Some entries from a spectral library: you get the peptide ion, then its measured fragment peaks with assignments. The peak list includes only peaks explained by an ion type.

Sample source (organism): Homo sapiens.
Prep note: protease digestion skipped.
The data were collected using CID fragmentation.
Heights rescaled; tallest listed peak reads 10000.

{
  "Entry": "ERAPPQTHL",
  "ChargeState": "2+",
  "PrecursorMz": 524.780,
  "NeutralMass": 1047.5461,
  "peak_list": [[211.119, 515, "int TH-CO"], [221.102, 397, "int TH-H2O"], [239.113, 1106, "int TH"], [251.149, 863, "y2-H2O"], [268.140, 528, "b2-H2O"], [269.122, 518, "b2-NH3"], [269.161, 2485, "y2"], [286.150, 1095, "b2"], [323.172, 298, "int PPQ"], [329.192, 363, "a3"], [352.197, 637, "y3-H2O"], [357.188, 947, "b3"], [370.208, 1549, "y3"], [381.697, 715, "b7-H2O^2"], [436.229, 5913, "b4-H2O"], [450.227, 7192, "b8-H2O^2"], [454.240, 350, "b4"], [459.233, 10000, "b8^2"], [460.259, 5454, "y8^2"], [498.262, 773, "y4"], [551.299, 447, "b5"], [561.281, 385, "int PPQTH"], [595.319, 949, "y5"], [651.359, 380, "a6"], [661.341, 1315, "b6-H2O"], [679.352, 4033, "b6"], [692.372, 2379, "y6"], [752.404, 450, "a7"], [762.389, 4790, "b7-H2O"], [763.404, 2974, "y7"], [780.399, 5864, "b7"]]
}
Confidence in the match: very high, 99%

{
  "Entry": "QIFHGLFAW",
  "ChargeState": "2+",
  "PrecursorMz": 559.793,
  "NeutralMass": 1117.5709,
  "peak_list": [[205.097, 5596, "y1"], [276.134, 4451, "y2"], [413.222, 2708, "b7-H2O^2"], [423.201, 2622, "y3"], [448.740, 2788, "b8-H2O^2"], [457.748, 642, "b8^2"], [678.370, 2347, "b6-H2O"], [679.358, 792, "b6-NH3"], [696.381, 2483, "b6"], [825.443, 2352, "b7-H2O"], [826.427, 3955, "b7-NH3"], [843.447, 3252, "b7"], [877.433, 881, "y7"], [896.477, 2983, "b8-H2O"], [897.462, 9966, "b8-NH3"], [914.486, 10000, "b8"]]
}
Confidence in the match: very high, 99%

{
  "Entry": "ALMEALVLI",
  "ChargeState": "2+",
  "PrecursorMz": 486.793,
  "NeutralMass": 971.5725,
  "peak_list": [[245.186, 2120, "y2"], [344.254, 5503, "y3"], [445.211, 512, "b4"], [457.337, 858, "y4"], [516.249, 941, "b5"], [528.376, 660, "y5"], [629.333, 10000, "b6"], [728.401, 4319, "b7"], [841.485, 4539, "b8"]]
}
Confidence in the match: very high, 99%

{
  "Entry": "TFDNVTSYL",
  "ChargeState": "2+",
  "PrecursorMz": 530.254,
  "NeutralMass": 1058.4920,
  "peak_list": [[295.165, 1131, "y2"], [382.198, 1385, "y3"], [430.196, 685, "int DNVT"], [478.193, 322, "b4"], [483.245, 10000, "y4"], [559.252, 632, "b5-H2O"], [560.235, 1256, "b5-NH3"], [577.262, 8848, "b5"], [582.314, 375, "y5"], [678.310, 2045, "b6"], [748.320, 413, "b7-NH3"], [910.394, 398, "b8-H2O"], [928.398, 2402, "b8"]]
}
Confidence in the match: very high, 99%